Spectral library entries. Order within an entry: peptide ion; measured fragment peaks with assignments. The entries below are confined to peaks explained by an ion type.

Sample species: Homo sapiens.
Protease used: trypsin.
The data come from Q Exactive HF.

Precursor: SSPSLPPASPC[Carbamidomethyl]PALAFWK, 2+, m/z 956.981
[
721.3649/100 (y13(2+))
1441.7316/82 (y13)
280.1660/56 (PSL-H2O internal)
341.1456/55 (b4-H2O)
167.0804/55 (SP-H2O internal)
159.0912/40 (imm(W))
185.0906/36 (SP internal)
454.2265/28 (b5-H2O)
1344.6829/28 (y12)
147.1121/28 (y1)
832.4577/25 (y7)
333.1949/24 (y2)
353.1818/20 (PPAS internal)
254.1153/17 (b3-H2O)
610.2675/17 (PPASPC[Carbamidomethyl] internal)
359.1568/16 (b4)
1247.6425/15 (y11)
672.8420/15 (y12(2+))
169.0967/15 (PA internal)
551.2927/14 (y4)
480.2549/14 (y3)
1176.5681/13 (y10)
201.1225/12 (SL internal)
298.1743/12 (PSL internal)
157.0968/10 (SP-CO internal)
266.1485/10 (PPA internal)
173.1302/10 (SL-CO internal)
664.3805/9 (y5)
141.1017/8 (PA-CO internal)
]
Certainty: near certain, 98%

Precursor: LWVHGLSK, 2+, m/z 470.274
[
640.3689/100 (y6)
541.3042/91 (y5)
404.2520/79 (y4)
272.1779/76 (a2)
300.1694/62 (b2)
159.0921/43 (imm(W))
294.1542/39 (VHG internal)
234.1450/34 (y2)
237.1345/32 (VH internal)
826.4598/31 (y7)
195.0878/24 (HG internal)
308.1736/24 (HGL internal)
147.1129/23 (y1)
523.2983/22 (y5-H2O)
395.2022/14 (HGLS internal)
423.2132/14 (WVH internal)
593.3178/13 (b5)
216.1345/13 (y2-H2O)
271.1589/12 (y5(2+))
347.2268/12 (y3)
622.3720/9 (y6-H2O)
405.2127/8 (y7-NH3(2+))
209.1404/8 (VH-CO internal)
413.7321/7 (y7(2+))
565.3240/6 (a5)
171.1114/4 (GL internal)
480.2329/4 (WVHG internal)
320.6898/4 (y6(2+))
536.2958/4 (b4)
808.4484/3 (y7-H2O)
143.1184/3 (GL-CO internal)
386.2420/3 (y4-H2O)
]
Certainty: near certain, 99%